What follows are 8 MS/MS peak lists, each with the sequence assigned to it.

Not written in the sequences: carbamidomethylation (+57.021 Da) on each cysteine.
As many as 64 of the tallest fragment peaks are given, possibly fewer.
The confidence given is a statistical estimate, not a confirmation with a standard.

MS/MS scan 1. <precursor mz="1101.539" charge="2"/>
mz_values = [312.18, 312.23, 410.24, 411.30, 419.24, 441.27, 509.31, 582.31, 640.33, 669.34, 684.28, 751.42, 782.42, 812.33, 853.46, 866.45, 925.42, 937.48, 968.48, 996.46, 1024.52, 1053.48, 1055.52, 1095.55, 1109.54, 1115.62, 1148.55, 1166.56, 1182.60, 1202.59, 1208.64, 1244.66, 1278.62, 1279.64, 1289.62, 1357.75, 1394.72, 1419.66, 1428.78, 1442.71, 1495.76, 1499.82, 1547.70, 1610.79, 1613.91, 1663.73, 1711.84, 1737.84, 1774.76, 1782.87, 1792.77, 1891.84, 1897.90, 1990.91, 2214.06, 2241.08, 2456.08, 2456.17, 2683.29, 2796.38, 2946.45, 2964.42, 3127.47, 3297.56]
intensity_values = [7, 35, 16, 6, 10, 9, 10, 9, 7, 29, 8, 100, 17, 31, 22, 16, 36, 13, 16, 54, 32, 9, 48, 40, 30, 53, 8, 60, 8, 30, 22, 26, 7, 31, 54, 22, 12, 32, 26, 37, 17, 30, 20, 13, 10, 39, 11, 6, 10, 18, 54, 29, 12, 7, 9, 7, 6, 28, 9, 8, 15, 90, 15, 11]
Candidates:
1. VLVVEDEESFSDALSYMLR [confident, 99%]
Modifications: none
Chemical formula: C97H152N22O34S
Bonds covered: 12 of 18
Source protein: Sensory transduction protein RegX3 (regX1, A0ABY3Z1A2)
Precursor neutral mass: 2201.063 Da
Labelled peaks: b3 = 312.23, b4 = 411.30, y3 = 419.24, int LVVE = 441.27, y4 = 582.31, y5 = 669.34, y6 = 782.42, y7 = 853.46, y8 = 968.48, y9 = 1055.52, y10 = 1202.59, y11 = 1289.62, y13 = 1547.70

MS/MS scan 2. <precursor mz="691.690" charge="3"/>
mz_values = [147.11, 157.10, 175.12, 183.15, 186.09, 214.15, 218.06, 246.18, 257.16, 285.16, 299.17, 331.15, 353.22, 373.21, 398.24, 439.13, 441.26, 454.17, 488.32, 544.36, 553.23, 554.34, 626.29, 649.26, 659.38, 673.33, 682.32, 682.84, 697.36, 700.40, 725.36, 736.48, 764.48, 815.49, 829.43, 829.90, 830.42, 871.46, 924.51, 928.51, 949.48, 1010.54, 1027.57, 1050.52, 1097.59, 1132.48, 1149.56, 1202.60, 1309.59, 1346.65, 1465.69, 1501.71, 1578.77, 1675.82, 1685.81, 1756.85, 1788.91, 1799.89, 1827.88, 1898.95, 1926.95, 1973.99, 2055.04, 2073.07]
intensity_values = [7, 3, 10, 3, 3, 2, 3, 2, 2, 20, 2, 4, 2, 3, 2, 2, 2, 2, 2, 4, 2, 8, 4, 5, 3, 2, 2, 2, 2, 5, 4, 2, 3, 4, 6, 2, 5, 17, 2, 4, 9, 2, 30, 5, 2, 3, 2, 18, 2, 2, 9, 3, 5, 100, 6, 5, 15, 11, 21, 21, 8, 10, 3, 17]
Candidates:
1. VGQLPICYDPDRDAAVKR [confident, 99%]
Modifications: only the fixed ones
Chemical formula: C89H145N27O28S
Bonds covered: 11 of 17
Source protein: F420-dependent glucose-6-phosphate dehydrogenase (fgd2, A0ABY3YS27)
Precursor neutral mass: 2072.048 Da
Labelled peaks: b2 = 157.10, y1 = 175.12, int GQ = 186.09, a3 = 257.16, b3 = 285.16, int GQL = 299.17, b4 = 398.24, int CYD = 439.13, y5 = 544.36, int PDRDAA = 626.29, int PICYD = 649.26, y6 = 659.38, y7 = 815.49, y14-NH3++ = 829.90, y9-NH3 = 1010.54, y9 = 1027.57, y12 = 1465.69, y13 = 1578.77, y14 = 1675.82, y15 = 1788.91, b17 = 1898.95, y17 = 1973.99, prec = 2073.07

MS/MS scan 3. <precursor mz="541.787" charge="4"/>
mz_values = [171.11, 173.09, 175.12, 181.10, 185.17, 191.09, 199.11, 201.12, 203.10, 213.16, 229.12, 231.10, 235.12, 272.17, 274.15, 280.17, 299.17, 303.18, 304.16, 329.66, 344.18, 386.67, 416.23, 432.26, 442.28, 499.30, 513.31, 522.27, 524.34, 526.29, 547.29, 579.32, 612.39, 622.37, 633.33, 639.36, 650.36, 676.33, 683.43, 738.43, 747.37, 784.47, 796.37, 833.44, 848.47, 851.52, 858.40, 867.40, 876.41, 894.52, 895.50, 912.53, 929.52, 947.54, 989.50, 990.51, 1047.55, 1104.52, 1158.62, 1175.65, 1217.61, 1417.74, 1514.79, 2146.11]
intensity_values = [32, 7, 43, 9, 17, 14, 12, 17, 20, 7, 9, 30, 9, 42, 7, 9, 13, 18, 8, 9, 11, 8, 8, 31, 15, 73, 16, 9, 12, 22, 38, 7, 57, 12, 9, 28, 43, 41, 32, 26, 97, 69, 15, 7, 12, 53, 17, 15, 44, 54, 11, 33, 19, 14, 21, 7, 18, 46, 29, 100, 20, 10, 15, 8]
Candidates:
1. KGEVVHPTVIDIEAEDKER [confident, 99%]
Modifications: none
Chemical formula: C93H154N26O33
Bonds covered: 14 of 18
Source protein: DNA gyrase subunit B (gyrBR2, A0ABY3Z3I6)
Precursor neutral mass: 2163.119 Da
Labelled peaks: y1 = 175.12, int VI-CO = 185.17, b4-NH3++ = 199.11, int TV = 201.12, int VI = 213.16, int EV = 229.12, int HP = 235.12, y4++ = 274.15, y2 = 304.16, y5-H2O++ = 329.66, b8-NH3++ = 416.23, y3 = 432.26, b5 = 513.31, int PTVID = 526.29, y4 = 547.29, b11-H2O++ = 579.32, a6 = 622.37, b6-NH3 = 633.33, b6 = 650.36, y5 = 676.33, y6 = 747.37, b8 = 848.47, y7-H2O = 858.40, y7 = 876.41, b9-H2O = 929.52, b9 = 947.54, y8 = 989.50, y9 = 1104.52, b11-NH3 = 1158.62, b11 = 1175.65, y10 = 1217.61, y12 = 1417.74, y13 = 1514.79

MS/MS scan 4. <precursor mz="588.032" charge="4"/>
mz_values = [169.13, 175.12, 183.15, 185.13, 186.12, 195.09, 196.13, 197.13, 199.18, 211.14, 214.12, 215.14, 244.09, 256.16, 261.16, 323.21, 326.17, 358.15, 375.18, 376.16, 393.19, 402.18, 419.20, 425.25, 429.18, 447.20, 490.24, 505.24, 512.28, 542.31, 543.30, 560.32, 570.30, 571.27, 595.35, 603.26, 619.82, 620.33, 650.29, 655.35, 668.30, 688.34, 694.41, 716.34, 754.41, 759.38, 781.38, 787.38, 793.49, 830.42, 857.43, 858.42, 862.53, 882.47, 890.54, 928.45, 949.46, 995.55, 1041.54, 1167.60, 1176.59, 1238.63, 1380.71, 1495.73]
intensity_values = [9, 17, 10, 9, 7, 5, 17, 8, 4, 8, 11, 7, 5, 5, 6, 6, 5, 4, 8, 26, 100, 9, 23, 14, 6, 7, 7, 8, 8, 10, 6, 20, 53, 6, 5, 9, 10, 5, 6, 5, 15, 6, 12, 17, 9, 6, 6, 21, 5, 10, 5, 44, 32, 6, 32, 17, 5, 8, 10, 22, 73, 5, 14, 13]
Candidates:
1. GHGDTLSWYGPHLFLYSNER [fairly confident, 90%]
Modifications: none
Chemical formula: C108H149N29O31
Bonds covered: 8 of 19
Source protein: Secreted protein (SRIMR7_38475, A0ABY3ZCP7)
Precursor neutral mass: 2348.099 Da
Labelled peaks: y1 = 175.12, b2 = 195.09, y4 = 505.24, b7-H2O = 650.29, b7 = 668.30, y6 = 781.38, y7 = 928.45, y8 = 1041.54, y12 = 1495.73

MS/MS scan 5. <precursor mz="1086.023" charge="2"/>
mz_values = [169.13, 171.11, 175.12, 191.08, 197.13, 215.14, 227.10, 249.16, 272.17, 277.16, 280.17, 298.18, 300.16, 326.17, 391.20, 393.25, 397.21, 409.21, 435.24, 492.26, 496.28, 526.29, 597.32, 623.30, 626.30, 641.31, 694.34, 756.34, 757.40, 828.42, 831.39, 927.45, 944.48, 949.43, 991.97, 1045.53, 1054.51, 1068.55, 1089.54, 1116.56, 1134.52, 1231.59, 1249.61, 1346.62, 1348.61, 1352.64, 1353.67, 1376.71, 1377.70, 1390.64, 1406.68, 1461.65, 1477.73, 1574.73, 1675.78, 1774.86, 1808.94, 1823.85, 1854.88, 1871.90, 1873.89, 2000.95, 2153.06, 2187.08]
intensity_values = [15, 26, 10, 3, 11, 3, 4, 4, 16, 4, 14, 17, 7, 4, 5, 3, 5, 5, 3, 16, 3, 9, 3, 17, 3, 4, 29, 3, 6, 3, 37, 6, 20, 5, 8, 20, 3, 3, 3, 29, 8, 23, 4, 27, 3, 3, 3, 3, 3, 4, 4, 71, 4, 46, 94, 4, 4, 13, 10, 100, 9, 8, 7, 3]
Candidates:
1. AVEPVTLDDDATLHAMGYPR [confident, 99%]
Modifications: none
Chemical formula: C94H147N25O32S
Bonds covered: 18 of 19
Source protein: D-serine/D-alanine/glycine transporter (cycA2, A0ABY3YUZ2)
Precursor neutral mass: 2170.031 Da
Labelled peaks: int PV-CO = 169.13, b2 = 171.11, y1 = 175.12, int PV = 197.13, int TL = 215.14, int EP = 227.10, y2 = 272.17, int PVT-H2O = 280.17, int PVT = 298.18, b3 = 300.16, int VEP = 326.17, b4 = 397.21, y3 = 435.24, y4 = 492.26, b5 = 496.28, int PVTLD = 526.29, b6 = 597.32, y5 = 623.30, int PVTLDD = 641.31, y6 = 694.34, y7 = 831.39, y8-NH3 = 927.45, y8 = 944.48, y18-H2O++ = 991.97, y9 = 1045.53, y10 = 1116.56, y11 = 1231.59, y12 = 1346.62, y13 = 1461.65, b14 = 1477.73, y14 = 1574.73, y15 = 1675.78, y16 = 1774.86, y17-NH3 = 1854.88, y17 = 1871.90, y18 = 2000.95

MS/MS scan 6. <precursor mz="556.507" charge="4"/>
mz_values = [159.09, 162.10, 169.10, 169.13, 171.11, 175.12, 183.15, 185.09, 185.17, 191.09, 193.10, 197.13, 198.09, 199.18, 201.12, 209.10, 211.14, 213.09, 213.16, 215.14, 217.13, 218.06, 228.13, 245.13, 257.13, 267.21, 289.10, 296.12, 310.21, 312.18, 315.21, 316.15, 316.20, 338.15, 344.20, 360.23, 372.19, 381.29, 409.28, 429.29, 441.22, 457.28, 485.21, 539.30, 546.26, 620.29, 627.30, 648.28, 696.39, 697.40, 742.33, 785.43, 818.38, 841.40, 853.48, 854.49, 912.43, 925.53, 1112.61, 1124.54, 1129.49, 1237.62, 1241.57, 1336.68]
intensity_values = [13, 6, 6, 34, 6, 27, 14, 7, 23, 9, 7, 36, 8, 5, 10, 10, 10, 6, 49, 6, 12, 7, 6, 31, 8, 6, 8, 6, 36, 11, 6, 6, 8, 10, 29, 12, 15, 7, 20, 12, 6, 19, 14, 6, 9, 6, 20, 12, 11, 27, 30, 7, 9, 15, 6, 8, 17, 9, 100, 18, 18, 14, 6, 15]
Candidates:
1. AHEFYLGYLGCAVDWEHR [confident, 99%]
Modifications: only the fixed ones
Chemical formula: C102H139N27O28S
Bonds covered: 13 of 17
Source protein: Bleomycin resistance protein (SRIMR7_07090, A0ABY3YVY0)
Precursor neutral mass: 2221.999 Da
Labelled peaks: Imm-W = 159.09, y1 = 175.12, b2 = 209.10, int GCA = 289.10, y2 = 312.18, b3 = 338.15, y3 = 441.22, b4 = 485.21, y4 = 627.30, b5 = 648.28, y5 = 742.33, b7 = 818.38, y6 = 841.40, y7 = 912.43, y9 = 1129.49

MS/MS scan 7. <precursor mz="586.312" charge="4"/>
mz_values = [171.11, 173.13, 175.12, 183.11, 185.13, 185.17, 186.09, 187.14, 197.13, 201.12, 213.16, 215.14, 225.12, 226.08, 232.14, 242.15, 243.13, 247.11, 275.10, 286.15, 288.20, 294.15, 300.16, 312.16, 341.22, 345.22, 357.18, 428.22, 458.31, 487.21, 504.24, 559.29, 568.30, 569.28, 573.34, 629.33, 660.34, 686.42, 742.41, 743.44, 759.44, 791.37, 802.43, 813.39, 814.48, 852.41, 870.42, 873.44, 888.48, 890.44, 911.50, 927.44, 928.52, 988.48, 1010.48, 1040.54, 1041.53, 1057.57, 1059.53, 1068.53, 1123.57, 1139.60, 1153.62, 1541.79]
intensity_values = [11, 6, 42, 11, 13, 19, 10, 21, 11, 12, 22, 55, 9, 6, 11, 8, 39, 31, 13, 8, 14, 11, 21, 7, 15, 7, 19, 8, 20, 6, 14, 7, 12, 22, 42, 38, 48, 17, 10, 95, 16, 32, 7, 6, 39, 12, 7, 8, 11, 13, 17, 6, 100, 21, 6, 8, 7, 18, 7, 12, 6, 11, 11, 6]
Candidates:
1. VLISAPAKDEDITVVMGVNQDK [fairly confident, 90%]
Modifications: none
Chemical formula: C101H172N26O35S
Bonds covered: 6 of 21
Source protein: Glyceraldehyde-3-phosphate dehydrogenase 2 (gap2, A0ABY3Z951)
Precursor neutral mass: 2341.219 Da
Labelled peaks: a2 = 185.17, b2 = 213.16, y4 = 504.24, y6 = 660.34, y7 = 791.37, y8 = 890.44, b18-NH3++ = 911.50, b11 = 1139.60

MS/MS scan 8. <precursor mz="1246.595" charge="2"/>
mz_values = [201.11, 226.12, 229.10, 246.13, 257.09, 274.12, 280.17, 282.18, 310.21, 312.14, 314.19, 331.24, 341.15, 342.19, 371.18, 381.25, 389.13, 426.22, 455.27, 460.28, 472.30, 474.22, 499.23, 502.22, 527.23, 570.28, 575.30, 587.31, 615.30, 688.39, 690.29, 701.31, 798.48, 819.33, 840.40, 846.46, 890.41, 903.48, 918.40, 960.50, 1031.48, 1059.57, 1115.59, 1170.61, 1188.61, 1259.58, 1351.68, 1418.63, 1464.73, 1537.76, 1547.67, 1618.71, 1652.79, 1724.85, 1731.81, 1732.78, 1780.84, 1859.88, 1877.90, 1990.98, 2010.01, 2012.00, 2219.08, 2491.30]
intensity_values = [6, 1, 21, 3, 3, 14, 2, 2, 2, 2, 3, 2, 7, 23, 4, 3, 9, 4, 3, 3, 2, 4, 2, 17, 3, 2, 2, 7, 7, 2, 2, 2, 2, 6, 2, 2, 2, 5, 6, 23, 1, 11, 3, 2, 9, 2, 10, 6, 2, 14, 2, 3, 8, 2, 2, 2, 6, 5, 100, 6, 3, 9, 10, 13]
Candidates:
1. LCPMLPGADWYEVGGGTLDEAIK [confident, 99%]
Modifications: only the fixed ones
Chemical formula: C111H170N26O35S2
Bonds covered: 17 of 22
Source protein: Glycerol-1-phosphate dehydrogenase (NAD(P)+) (egsA, A0ABY3YUK8)
Precursor neutral mass: 2491.175 Da
Labelled peaks: int PM-CO = 201.11, int PGA = 226.12, int PM = 229.10, a2 = 246.13, b2 = 274.12, y3 = 331.24, int PGAD = 341.15, int PML = 342.19, b3 = 371.18, int CPM = 389.13, y4 = 460.28, a4 = 474.22, b4 = 502.22, int PGADW = 527.23, y5 = 575.30, a5 = 587.31, b5 = 615.30, y6 = 688.39, int PGADWY = 690.29, y8 = 846.46, y9 = 903.48, y10 = 960.50, y11 = 1059.57, y12-H2O = 1170.61, y12 = 1188.61, y13 = 1351.68, y14 = 1537.76, y15 = 1652.79, y17 = 1780.84, y18-H2O = 1859.88, y18 = 1877.90, y19 = 1990.98, y21 = 2219.08

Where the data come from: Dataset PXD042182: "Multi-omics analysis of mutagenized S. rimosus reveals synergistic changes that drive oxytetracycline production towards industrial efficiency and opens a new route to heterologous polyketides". This sample is of Streptomyces rimosus subsp. rimosus origin. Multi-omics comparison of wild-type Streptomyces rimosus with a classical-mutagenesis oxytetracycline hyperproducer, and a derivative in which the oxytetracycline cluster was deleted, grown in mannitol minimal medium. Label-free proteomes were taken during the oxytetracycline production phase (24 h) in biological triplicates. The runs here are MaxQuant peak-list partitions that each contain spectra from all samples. The digest was prepared with trypsin. Source instrument: Q Exactive HF. Multiply charged fragments may be listed at their singly charged m/z, since the data were charge-deconvoluted.